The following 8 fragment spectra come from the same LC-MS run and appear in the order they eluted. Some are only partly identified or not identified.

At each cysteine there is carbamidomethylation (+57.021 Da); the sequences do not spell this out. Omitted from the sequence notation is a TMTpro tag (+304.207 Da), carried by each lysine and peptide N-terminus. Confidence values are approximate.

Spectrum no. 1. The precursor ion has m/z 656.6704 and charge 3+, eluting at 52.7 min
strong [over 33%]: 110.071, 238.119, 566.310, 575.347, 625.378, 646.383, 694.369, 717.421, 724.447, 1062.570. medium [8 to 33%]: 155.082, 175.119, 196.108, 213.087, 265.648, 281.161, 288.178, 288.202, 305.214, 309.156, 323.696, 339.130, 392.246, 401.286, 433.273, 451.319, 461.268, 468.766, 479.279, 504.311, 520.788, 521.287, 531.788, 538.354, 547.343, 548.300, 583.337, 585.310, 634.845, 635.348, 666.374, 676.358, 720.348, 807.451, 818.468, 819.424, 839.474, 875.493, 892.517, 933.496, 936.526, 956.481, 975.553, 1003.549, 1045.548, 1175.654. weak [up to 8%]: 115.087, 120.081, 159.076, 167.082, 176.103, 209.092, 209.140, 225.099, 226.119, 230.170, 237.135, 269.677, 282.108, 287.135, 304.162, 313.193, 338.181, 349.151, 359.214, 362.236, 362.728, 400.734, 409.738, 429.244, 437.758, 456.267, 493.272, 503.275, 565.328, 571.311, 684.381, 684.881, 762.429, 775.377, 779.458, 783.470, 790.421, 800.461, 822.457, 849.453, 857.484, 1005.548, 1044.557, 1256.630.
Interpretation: SSSQLGS(+79.97)PDVSHLIR as its M+1 isotope
Conf.: 99%
Assigned peaks:
imm(H)	110.071
y_1	175.119
int. PD	213.087
int. SH	225.099
y_4^2	269.677
y_2	288.202
whole tag	305.214
y_5^2	313.193
int. SHL	338.181
y_6^2	362.728
b_1	392.246
y_3	401.286
b_2-H2O	461.268
y_8^2	468.766
b_2	479.279
y_9-H3PO4^2	503.275
y_10-H3PO4^2	531.788
b_3-H2O	548.300
b_3	566.310
y_5	625.378
a_4	666.374
b_4-H2O	676.358
b_4	694.369
y_6	724.447
a_5	779.458
b_5-NH3	790.421
b_5	807.451
y_7	839.474
b_7-H3PO4	933.496
y_8	936.526
y_9-H3PO4	1005.548
y_10-H3PO4	1062.570
y_11-H3PO4	1175.654

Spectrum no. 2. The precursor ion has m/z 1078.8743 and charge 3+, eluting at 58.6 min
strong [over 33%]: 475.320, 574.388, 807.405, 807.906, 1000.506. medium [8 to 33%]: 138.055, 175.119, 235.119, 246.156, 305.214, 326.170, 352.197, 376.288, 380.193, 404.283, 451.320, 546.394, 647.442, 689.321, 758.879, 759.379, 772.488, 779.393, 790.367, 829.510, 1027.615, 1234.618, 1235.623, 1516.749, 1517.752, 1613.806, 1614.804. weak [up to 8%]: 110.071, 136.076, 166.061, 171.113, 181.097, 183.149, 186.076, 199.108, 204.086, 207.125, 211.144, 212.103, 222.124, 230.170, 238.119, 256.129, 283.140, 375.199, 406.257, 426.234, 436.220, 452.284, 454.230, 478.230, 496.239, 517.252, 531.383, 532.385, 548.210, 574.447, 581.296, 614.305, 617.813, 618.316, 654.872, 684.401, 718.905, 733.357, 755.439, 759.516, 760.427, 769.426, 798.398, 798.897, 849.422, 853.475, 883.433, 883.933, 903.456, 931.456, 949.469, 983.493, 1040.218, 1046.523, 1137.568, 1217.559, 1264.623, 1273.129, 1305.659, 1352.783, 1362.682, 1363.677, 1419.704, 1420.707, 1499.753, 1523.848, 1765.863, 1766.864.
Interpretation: VAVPTGPTPLDST(+79.97)PPGGAPHPLTGQEEAR as its M+1 isotope
Conf.: 60%
Also possible: VAVPTGPTPLDS(+79.97)TPPGGAPHPLTGQEEAR as its M+1 isotope - 35%
These differ only in where the modification sits.
Assigned peaks under the best match:
imm(H)	110.071
int. AV	171.113
y_1	175.119
int. PT-H2O	181.097
int. PL-CO	183.149
int. PT	199.108
int. PH-CO	207.125
int. PL	211.144
int. PGG	212.103
int. PH	235.119
int. PTG-H2O	238.119
y_2	246.156
int. PTG	256.129
int. PGGA	283.140
whole tag	305.214
int. PLD	326.170
y_3	375.199
a_1	376.288
int. PPGGA	380.193
b_1	404.283
int. PTGPT	454.230
b_2	475.320
int. PGGAPH	517.252
a_3	546.394
b_3	574.388
y_11^2	617.813
y_11^2 isotope	618.316
y_6	689.321
y_15^2	758.879
y_15^2 isotope	759.379
b_5	772.488
y_7	790.367
y_16-H2O^2	798.398
y_16-NH3^2	798.897
y_16^2	807.405
y_16^2 isotope	807.906
b_6	829.510
y_8	903.456
y_9	1000.506
b_8	1027.615
y_10	1137.568
y_11	1234.618
y_11 isotope	1235.623
y_12	1305.659
b_11	1352.783
y_13	1362.682
y_13 isotope	1363.677
y_14	1419.704
y_14 isotope	1420.707
y_15	1516.749
y_15 isotope	1517.752
y_16	1613.806
y_16 isotope	1614.804

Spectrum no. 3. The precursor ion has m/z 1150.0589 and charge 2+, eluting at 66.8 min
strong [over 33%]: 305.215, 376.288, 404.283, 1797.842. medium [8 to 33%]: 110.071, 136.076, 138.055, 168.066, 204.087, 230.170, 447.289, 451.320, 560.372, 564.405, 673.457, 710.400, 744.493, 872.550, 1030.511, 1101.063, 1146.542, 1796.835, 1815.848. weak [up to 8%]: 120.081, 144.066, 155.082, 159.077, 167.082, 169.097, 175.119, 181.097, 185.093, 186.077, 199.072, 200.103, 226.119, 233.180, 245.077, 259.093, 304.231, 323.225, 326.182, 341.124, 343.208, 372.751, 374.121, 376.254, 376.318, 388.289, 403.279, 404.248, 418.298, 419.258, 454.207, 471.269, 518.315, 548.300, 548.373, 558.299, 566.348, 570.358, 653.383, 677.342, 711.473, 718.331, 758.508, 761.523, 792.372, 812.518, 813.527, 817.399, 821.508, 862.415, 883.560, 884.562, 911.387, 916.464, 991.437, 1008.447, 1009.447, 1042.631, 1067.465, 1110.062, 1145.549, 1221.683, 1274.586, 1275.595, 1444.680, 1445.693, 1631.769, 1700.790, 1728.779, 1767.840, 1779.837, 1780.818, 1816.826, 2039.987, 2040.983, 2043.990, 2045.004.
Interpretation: VPS(+79.97)WGLEDNVVCSQPAR as its M+1 isotope
Conf.: 90%
Assigned peaks:
y_1	175.119
whole tag	305.215
y_3-NH3	326.182
y_3	343.208
a_1	376.288
b_1	404.283
y_4	471.269
y_5	558.299
b_3-H3PO4	570.358
y_6	718.331
y_7	817.399
y_8	916.464
y_9	1030.511
y_10	1145.549
y_11	1274.586
y_11 isotope	1275.595
y_13	1444.680
y_13 isotope	1445.693
y_16-H3PO4	1796.835
y_16-H3PO4 isotope	1797.842

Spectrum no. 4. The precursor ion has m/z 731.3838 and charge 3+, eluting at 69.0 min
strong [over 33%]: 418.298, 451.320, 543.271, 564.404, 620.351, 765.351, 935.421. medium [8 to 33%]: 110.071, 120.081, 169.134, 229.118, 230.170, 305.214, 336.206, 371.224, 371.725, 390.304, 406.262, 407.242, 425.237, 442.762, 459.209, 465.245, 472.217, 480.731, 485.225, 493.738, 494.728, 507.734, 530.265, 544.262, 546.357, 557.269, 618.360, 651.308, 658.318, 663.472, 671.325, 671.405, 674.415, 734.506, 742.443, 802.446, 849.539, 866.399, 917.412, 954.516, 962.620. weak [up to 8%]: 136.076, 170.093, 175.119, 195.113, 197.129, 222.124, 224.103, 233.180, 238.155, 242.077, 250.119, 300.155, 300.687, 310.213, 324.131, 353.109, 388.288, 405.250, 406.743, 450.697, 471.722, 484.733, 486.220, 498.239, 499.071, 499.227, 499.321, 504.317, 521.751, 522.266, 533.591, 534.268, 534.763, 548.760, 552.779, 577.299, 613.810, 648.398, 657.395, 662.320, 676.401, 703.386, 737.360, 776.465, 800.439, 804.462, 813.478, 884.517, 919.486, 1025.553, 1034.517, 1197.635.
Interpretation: CGENTS(+79.97)PVLDAVLK as its M+1 isotope
Conf.: 99%
Assigned peaks:
int. LDA	300.155
whole tag	305.214
int. PVL	310.213
int. PVLD	425.237
y_1	451.320
b_1	465.245
b_2	522.266
y_2	564.404
b_3	651.308
y_3	663.472
y_4	734.506
a_4	737.360
b_4	765.351
y_5	849.539
b_5	866.399
b_6-H3PO4	935.421
y_6	962.620

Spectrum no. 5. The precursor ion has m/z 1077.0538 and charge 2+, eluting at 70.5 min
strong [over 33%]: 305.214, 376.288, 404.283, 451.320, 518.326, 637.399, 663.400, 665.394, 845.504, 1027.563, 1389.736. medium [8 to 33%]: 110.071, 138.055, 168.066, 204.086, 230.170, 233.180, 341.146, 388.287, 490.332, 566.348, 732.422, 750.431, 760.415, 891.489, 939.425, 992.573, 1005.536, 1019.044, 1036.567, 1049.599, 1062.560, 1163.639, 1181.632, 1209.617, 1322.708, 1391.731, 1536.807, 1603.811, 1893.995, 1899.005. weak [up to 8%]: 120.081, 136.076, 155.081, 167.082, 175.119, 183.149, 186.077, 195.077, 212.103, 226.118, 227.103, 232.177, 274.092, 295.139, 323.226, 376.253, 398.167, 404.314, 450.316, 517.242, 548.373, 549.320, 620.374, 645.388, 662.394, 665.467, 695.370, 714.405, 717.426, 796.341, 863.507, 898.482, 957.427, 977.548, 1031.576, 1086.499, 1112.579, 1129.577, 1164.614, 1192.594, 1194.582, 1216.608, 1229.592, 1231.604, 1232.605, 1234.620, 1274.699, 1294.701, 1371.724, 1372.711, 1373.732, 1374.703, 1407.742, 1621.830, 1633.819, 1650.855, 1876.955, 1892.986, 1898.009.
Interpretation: VNFPENGFLS(+79.97)PDK as its M+1 isotope
Conf.: 99%
Assigned peaks:
imm(F)	120.081
int. PE	227.103
whole tag	305.214
int. PEN	341.146
a_1	376.288
int. PENG	398.167
b_1	404.283
y_1	451.320
a_2	490.332
b_2	518.326
y_2-NH3	549.320
y_2	566.348
a_3	637.399
y_3-H2O	645.388
y_3	663.400
b_3	665.394
y_10-H3PO4^2	695.370
y_4-H3PO4	732.422
y_5-H3PO4	845.504
b_5	891.489
y_6-H3PO4	992.573
b_6	1005.536
p-H3PO4^2	1027.563
y_7-H3PO4	1049.599
b_7	1062.560
y_8-H3PO4	1163.639
a_8	1181.632
b_8-NH3	1192.594
b_8	1209.617
b_9	1322.708
y_10-H3PO4	1389.736
b_10-H3PO4	1391.731
y_11-H3PO4	1536.807
b_12-H3PO4	1603.811
y_12-H3PO4	1650.855

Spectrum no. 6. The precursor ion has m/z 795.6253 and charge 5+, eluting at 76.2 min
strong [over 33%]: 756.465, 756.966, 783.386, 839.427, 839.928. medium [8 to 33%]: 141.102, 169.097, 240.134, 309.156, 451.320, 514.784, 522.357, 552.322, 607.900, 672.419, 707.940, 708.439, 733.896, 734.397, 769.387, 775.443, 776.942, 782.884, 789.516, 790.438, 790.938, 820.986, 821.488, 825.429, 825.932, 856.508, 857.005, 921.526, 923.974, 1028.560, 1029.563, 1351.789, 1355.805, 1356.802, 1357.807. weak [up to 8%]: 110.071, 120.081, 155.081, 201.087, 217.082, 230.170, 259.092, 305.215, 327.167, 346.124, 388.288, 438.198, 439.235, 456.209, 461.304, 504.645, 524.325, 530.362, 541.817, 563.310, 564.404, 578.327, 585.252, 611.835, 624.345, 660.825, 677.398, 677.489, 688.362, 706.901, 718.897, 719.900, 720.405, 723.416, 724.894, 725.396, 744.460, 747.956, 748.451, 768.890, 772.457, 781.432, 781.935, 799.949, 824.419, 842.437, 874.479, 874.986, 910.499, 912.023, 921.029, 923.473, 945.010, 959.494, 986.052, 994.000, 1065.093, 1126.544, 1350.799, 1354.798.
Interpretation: WQRPSS(+79.97)PPPFLPAASEEAEPAEGLRVPGLAK as its M+1 isotope
Conf.: 85%
Also possible: WQRPS(+79.97)SPPPFLPAASEEAEPAEGLRVPGLAK as its M+1 isotope - 15%
These differ only in where the modification sits.
Assigned peaks under the best match:
imm(F)	120.081
int. PAA	240.134
whole tag	305.215
int. PAAS	327.167
int. SEE	346.124
int. PPPF	439.235
y_1	451.320
int. PAASE	456.209
y_12^3	504.645
b_6-H3PO4^2	514.784
y_2	522.357
int. PPPFL	552.322
b_7-H3PO4^2	563.310
int. PAASEE	585.252
y_9^2	607.900
b_8-H3PO4^2	611.835
int. PAEGLR	624.345
b_8^2	660.825
y_10^2	672.419
y_11^2	707.940
y_11^2 isotope	708.439
b_10-H3PO4^2	733.896
b_10-H3PO4^2 isotope	734.397
y_12-NH3^2	747.956
y_12-NH3^2 isotope	748.451
y_12^2	756.465
y_12^2 isotope	756.966
b_10^2	782.884
b_10^2 isotope	783.386
y_5	789.516
b_11-H3PO4^2	790.438
b_11-H3PO4^2 isotope	790.938
y_13^2	820.986
y_13^2 isotope	821.488
b_11^2	839.427
b_11^2 isotope	839.928
y_14^2	856.508
y_14^2 isotope	857.005
b_13-H3PO4^2	874.479
b_13-H3PO4^2 isotope	874.986
y_15-H2O^2	912.023
y_15^2	921.029
y_15^2 isotope	921.526
b_13^2	923.473
b_13^2 isotope	923.974
b_15-NH3^2	994.000
b_6-H3PO4	1028.560
b_6-H3PO4 isotope	1029.563
b_6	1126.544

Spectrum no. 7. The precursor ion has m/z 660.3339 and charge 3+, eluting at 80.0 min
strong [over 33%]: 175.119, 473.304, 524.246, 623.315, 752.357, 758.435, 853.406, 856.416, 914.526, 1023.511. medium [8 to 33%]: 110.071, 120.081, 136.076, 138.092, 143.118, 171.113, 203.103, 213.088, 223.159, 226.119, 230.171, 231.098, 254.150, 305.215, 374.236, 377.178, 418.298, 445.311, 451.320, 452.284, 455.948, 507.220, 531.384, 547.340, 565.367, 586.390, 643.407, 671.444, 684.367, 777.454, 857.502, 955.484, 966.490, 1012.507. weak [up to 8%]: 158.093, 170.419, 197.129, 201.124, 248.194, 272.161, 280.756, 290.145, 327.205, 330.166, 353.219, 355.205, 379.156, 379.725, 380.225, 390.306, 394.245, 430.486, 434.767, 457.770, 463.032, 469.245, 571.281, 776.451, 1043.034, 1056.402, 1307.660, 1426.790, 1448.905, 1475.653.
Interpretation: S(+79.97)VLGDVGITEVFSDR as its M+1 isotope
Conf.: 99%
Assigned peaks:
imm(F)	120.081
int. LG-CO	143.118
y_1-NH3	158.093
int. LG	171.113
y_1	175.119
int. TE-CO	203.103
int. TE-H2O	213.088
int. TE	231.098
int. GIT-H2O	254.150
int. GIT	272.161
y_2	290.145
whole tag	305.215
int. TEV	330.166
y_3	377.178
b_2-H3PO4	473.304
y_4-NH3	507.220
y_4	524.246
b_2	571.281
b_3-H3PO4	586.390
y_5	623.315
b_4-H3PO4	643.407
b_3	684.367
y_6	752.357
b_5-H3PO4	758.435
y_7	853.406
b_5	856.416
b_6-H3PO4	857.502
b_7-H3PO4	914.526
b_6	955.484
y_8	966.490
b_7	1012.507
y_9	1023.511

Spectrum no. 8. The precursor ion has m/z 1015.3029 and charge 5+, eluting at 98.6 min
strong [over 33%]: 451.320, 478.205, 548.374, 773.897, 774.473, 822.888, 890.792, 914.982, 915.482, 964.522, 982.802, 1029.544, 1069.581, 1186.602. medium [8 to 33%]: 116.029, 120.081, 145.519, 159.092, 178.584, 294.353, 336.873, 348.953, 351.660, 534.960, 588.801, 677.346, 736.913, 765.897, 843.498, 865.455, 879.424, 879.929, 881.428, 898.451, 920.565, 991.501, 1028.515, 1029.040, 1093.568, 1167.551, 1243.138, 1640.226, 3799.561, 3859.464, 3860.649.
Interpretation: EQDGFTGKEEVVEQ(+0.98)GELNATEEVWIPGEGHPES(+79.97)PEPK as its M+1 isotope
Conf.: 45%
Also possible: EQDGFTGKEEVVEQGELNATEEVWIPGEGHPES(+79.97)PEPK as its M+2 isotope - 40%
Either deamidation, or the instrument picked a heavier isotope.
Assigned peaks under the best match:
imm(F)	120.081
imm(W)	159.092
y_1	451.320
int. PGEGH	478.205
y_2	548.374
b_3	677.346
y_12-H3PO4^2	773.897
y_4	774.473
y_12^2	822.888
y_5-H3PO4	843.498
b_10^2	865.455
y_13^2	879.424
y_13^2 isotope	879.929
b_5	881.428
b_11^2	914.982
b_11^2 isotope	915.482
b_12^2	964.522
b_13^2	1029.040
b_13^2 isotope	1029.544
y_7-H3PO4	1069.581
b_14^2	1093.568
y_7	1167.551
b_16^2	1186.602
b_17^2	1243.138

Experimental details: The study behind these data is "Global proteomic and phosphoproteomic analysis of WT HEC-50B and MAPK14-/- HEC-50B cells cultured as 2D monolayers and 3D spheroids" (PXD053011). Sampled organism(s): Homo sapiens. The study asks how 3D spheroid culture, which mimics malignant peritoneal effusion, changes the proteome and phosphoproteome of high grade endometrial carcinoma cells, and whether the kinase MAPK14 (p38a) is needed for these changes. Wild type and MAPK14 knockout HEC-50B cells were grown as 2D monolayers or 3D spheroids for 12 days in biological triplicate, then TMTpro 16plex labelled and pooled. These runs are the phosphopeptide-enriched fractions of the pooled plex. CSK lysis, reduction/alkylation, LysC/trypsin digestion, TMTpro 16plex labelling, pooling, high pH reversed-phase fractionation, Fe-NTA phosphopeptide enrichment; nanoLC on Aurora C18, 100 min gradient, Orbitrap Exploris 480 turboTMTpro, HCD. The sample: strain: HEC-50B; material: cells; time: 12 days culture; extract: phosphopeptides (Fe-NTA enrichment); mixed conditions: wild type and MAPK14 knockout, 2D monolayer and 3D spheroid; fraction: 4. Proteolytic enzyme: trypsin. Instrument and fragmentation method: Orbitrap Exploris 480, HCD.